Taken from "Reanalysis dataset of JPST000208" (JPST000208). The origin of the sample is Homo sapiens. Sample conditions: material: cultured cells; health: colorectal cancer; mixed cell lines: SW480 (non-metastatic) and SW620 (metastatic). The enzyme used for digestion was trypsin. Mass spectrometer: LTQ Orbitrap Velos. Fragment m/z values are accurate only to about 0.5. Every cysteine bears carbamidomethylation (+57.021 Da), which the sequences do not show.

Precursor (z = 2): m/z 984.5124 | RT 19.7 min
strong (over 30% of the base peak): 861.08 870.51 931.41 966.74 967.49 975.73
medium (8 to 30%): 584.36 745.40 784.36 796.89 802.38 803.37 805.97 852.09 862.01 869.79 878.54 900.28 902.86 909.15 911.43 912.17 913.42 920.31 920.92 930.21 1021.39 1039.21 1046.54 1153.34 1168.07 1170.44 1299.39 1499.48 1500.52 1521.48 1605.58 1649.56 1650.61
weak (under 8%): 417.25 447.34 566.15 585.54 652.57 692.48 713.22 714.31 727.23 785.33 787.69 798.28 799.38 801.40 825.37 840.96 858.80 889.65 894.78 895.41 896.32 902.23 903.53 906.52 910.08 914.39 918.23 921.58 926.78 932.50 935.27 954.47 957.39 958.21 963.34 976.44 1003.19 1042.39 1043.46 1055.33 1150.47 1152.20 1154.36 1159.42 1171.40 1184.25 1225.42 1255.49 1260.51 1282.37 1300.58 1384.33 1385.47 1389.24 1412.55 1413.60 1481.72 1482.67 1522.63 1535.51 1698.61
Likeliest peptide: VIQQSLEQEEAEHKATK
Confidence: firm, 99%
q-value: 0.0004 | Protein: Rho-associated protein kinase 2 (ROCK2, O75116) | Organism: Homo sapiens | Observed mass: 1967.010 Da | Residues the ladder does not order: V1-I2
Fragment ions: {"y4": 447.34, "y5": 584.36, "y5 13C": 585.54, "y6": 713.22, "y7": 784.36, "y7 13C": 785.33, "b7": 798.28, "b15²⁺": 861.08, "y15²⁺": 878.54, "y8-H2O": 895.41, "y8-NH3": 896.32, "b16²⁺": 911.43, "y8": 913.42, "y8 13C": 914.39, "precursor-H2O²⁺": 975.73, "y9": 1042.39, "y9 13C": 1043.46, "y10": 1170.44, "y10 13C": 1171.40, "b11": 1255.49, "y11": 1299.39, "y11 13C": 1300.58, "y12": 1412.55, "y13-H2O": 1481.72, "y13-NH3": 1482.67, "y13": 1499.48, "b13": 1521.48, "b13 13C": 1522.63, "b14": 1649.56, "b14 13C": 1650.61}